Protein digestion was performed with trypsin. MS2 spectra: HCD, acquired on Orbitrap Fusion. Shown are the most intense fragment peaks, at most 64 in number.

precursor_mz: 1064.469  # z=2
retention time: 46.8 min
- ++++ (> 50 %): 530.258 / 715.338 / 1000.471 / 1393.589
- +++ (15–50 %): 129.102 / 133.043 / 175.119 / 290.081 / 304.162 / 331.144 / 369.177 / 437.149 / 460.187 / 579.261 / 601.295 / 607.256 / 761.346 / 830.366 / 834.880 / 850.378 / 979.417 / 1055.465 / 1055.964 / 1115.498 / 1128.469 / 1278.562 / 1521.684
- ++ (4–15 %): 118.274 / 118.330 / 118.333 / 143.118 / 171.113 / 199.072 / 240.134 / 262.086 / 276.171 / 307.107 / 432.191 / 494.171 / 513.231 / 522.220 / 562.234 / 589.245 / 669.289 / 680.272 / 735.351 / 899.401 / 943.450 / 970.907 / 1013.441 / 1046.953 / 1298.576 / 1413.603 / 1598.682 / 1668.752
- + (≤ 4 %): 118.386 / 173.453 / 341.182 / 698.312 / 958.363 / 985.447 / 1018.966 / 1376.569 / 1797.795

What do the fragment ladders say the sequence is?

Precursor m/z 1064.469, charge 2+, neutral mass 2126.923 Da.

y series from the C-terminal end, starting value H2O + H+ (19.018):
y1 175.119: +156.101 = R
y2 304.162: +129.043 = E
y4 530.258: +226.096 = perhaps E + P (order unknown)
y5 601.295: +71.037 = A
y6 715.338: +114.043 = N
y7 830.366: +115.028 = D
y8 943.450: +113.084 = L/I
y9 1000.471: +57.021 = G
y10 1115.498: +115.027 = D
y11 1278.562: +163.064 = Y
y12 1393.589: +115.027 = D
y13 1521.684: +128.095 = K
y14 1668.752: +147.068 = F
y15 1797.795: +129.043 = E
Remaining mass between the last y ion and MH+: 330.14 = a stretch that the mass alone does not identify

The b series goes from the N-terminus, and its starting value is a proton (1.007):
b2 171.113: +170.106 = perhaps A + V, or G + L/I (order unknown)
b3 331.144: +160.031 = C(+57.02)
b4 460.187: +129.043 = E
b5 607.256: +147.069 = F
b6 735.351: +128.095 = K
b7 850.378: +115.027 = D
b8 1013.441: +163.063 = Y
b9 1128.469: +115.028 = D
b11 1298.576: +170.107 = perhaps A + V, or G + L/I (order unknown)
b12 1413.603: +115.027 = D
b14 1598.682: +185.079 = perhaps A + N, or G + Q (order unknown)

Combined: <gap 170.106>C(cam)EFKDYDGLDNA<gap 226.096>ER. These steps give only the mass of each gap. Leu and Ile weigh the same, so both are written L.

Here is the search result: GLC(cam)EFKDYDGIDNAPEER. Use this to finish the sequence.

170.106 = GL (calculated 170.106)
226.096 = PE (calculated 226.095)
The peptide's calculated mass is 2126.921 Da.

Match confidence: 99%
Fragment ions:
1000.471,y_9
530.258,y_4
715.338,y_6
1393.589,y_12
1278.562,y_11
830.366,y_7
1128.469,b_9
1115.498,y_10
290.081,int C(cam)E
850.378,b_7
1055.964,p-NH3++
331.144,b_3
460.187,b_4
304.162,y_2
1521.684,y_13
979.417,y_16++
601.295,y_5
133.043,C(cam) immonium
175.119,y_1
1055.465,p-H2O++
579.261,a_5
834.880,y_14++
607.256,b_5
437.149,int C(cam)EF
761.346,y_13++
1013.441,b_8
513.231,y_4-NH3
276.171,int FK
1413.603,b_12
1668.752,y_14
1598.682,b_14
943.450,y_8
171.113,b_2
899.401,y_15++
143.118,a_2
432.191,a_4
1298.576,b_11
970.907,y_16-NH3++
735.351,b_6
589.245,b_5-H2O
262.086,int C(cam)E-CO
522.220,int KDYD
698.312,y_6-NH3
1376.569,y_12-NH3
985.447,a_8
1797.795,y_15